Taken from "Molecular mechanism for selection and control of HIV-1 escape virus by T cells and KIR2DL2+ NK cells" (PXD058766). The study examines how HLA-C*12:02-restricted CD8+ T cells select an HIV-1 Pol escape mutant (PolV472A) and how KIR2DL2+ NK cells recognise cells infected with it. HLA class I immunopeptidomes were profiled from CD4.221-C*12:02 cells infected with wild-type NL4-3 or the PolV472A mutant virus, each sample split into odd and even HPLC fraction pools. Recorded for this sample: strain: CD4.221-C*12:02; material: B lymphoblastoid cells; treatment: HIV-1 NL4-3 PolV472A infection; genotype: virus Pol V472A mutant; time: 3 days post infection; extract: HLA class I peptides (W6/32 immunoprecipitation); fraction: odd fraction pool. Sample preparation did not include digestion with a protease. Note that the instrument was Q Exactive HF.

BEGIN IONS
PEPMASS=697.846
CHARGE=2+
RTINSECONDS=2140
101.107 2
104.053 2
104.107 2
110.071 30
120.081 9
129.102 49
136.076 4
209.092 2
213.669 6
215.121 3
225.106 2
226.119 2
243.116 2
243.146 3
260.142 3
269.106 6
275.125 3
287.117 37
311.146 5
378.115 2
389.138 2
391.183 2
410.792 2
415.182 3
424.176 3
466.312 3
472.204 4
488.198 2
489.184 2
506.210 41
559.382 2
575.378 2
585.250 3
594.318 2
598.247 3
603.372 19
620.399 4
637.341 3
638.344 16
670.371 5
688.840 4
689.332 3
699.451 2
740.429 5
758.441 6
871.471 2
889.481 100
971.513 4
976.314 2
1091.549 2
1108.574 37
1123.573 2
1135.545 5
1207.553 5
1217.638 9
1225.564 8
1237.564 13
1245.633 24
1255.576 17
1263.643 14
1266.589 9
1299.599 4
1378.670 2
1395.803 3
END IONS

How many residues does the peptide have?
The peptide has 11 residues.

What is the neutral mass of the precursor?
The m/z less the proton mass (1.00728), all multiplied by 2, is 1393.677 Da.

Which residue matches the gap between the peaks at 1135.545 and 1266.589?
The spacing comes out at 131.044. That corresponds to methionine (M), residue mass 131.040.

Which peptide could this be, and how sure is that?
KMMDPRVLHHM, confident

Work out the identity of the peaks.
101.11 = a1, 104.05 = M immonium, 110.07 = H immonium, 243.12 = b2-NH3, 260.14 = b2, 269.11 = y2-H2O, 275.13 = int HH, 287.12 = y2, 378.12 = int MMD, 391.18 = b3, 424.18 = y3, 466.31 = int PRVL, 488.20 = b4-H2O, 489.18 = b4-NH3, 506.21 = b4, 585.25 = b5-H2O, 603.37 = int PRVLH, 688.84 = prec-H2O^2, 689.33 = prec-NH3^2, 740.43 = int PRVLHH, 889.48 = y7, 971.51 = b8, 1091.55 = b9-NH3, 1108.57 = b9, 1135.55 = y9, 1217.64 = a10, 1245.63 = b10, 1266.59 = y10

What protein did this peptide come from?
Signal recognition particle subunit SRP54 (SRP54, P61011, Homo sapiens), residues 464 to 474.

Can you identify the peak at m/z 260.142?
Assignment for m/z 260.142: b2, i.e. the first 2 residues (KM), charge 1+.

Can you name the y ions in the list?
y2, y3, y7, y9 and y10.